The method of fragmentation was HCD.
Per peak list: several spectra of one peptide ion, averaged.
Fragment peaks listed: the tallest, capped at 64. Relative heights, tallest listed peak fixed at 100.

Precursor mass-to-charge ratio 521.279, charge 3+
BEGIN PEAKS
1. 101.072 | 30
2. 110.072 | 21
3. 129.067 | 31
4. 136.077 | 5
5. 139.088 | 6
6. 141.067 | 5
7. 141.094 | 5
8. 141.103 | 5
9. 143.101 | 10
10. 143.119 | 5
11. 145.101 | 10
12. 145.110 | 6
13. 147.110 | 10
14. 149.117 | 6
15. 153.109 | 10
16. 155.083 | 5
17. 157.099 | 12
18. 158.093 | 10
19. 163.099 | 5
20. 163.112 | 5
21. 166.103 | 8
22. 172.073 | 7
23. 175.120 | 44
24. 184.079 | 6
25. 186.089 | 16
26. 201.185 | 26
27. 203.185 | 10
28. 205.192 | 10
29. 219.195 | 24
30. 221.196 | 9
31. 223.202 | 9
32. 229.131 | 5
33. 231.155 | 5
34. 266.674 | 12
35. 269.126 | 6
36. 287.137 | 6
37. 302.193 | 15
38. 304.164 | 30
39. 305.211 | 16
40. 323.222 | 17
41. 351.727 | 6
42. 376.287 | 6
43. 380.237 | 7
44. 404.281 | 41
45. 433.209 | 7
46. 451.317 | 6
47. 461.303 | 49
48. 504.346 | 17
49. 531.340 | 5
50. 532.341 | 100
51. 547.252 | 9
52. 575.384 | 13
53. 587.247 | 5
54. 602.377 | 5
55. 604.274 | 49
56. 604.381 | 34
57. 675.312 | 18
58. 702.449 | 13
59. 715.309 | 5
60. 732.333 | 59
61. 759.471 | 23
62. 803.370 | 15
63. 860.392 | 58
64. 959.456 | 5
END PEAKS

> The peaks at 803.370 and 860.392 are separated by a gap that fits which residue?
Between the peaks lies a gap of 57.022, matching glycine (G), for which the residue mass is 57.021.

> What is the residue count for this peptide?
It has 14 residues.

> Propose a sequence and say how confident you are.
[iTRAQ8plex]-VGAAVGAGAGNEER - very strong, 99%

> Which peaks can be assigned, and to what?
101.072 [GA-CO internal], 129.067 [GA internal], 157.099 [VG internal], 158.093 [y1-NH3], 172.073 [GN internal], 175.120 [y1], 186.089 [GAG internal], 287.137 [y2-NH3], 304.164 [y2], 305.211 [cleaved tag], 376.287 [a1], 404.281 [b1], 433.209 [y3], 461.303 [b2], 504.346 [a3], 532.341 [b3], 547.252 [y4], 587.247 [y5-NH3], 604.274 [y5], 675.312 [y6], 702.449 [b5], 715.309 [y7-NH3], 732.333 [y7], 759.471 [b6], 803.370 [y8], 860.392 [y9], 959.456 [y10]

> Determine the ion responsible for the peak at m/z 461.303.
m/z 461.303 is labelled b2, which refers to the first 2 residues (VG), charge 1+.

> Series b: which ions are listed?
b1, b2, b3, b5 and b6.